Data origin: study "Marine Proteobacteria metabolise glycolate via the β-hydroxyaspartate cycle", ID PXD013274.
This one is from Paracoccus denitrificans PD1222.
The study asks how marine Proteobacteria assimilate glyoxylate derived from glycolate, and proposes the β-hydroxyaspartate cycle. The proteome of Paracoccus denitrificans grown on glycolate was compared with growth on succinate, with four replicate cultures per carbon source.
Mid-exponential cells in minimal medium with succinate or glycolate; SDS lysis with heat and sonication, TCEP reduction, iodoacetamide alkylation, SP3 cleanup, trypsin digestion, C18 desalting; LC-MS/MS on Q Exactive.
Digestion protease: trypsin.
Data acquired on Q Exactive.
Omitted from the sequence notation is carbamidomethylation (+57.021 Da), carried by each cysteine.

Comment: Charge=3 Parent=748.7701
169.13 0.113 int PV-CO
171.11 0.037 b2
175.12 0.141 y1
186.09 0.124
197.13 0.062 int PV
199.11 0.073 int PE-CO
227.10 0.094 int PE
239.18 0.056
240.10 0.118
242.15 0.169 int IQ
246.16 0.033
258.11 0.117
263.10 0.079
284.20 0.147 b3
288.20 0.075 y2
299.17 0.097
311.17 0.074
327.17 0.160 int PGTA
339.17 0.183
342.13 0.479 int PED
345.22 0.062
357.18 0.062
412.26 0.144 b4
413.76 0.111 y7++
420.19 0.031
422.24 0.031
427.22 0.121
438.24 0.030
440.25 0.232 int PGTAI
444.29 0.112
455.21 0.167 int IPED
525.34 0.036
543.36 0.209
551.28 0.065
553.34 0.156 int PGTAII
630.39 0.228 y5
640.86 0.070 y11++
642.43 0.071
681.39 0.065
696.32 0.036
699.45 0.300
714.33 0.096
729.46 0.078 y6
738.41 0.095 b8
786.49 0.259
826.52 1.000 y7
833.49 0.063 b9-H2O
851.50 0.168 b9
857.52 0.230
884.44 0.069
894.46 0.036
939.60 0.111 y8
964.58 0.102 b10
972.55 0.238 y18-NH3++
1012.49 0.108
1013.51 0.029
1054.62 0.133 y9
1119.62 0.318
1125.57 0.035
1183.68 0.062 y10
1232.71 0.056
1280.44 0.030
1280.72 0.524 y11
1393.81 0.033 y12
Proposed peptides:
1. GLIQPGTAIIPEDLPVTQLLR (confidence 0.99)
Modified residues: none; Bonds covered: 14 of 20; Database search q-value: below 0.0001; Source protein: UDP-N-acetylmuramoyl-tripeptide--D-alanyl-D-alanine ligase (murF, A1AZK5); Location: 209-229; Species: Paracoccus denitrificans
Likely also present: EQVVEELGQIFDASGVVVVAR [z=3] - y2 246.16, b2 258.11, y3 345.22, b3 357.18, y4 444.29, y5 543.36, y6 642.43, y7 699.45, b6 714.33, y8 786.49, y9 857.52, b8 884.44, b9 1012.49, y11 1119.62, b10 1125.57, y12 1232.71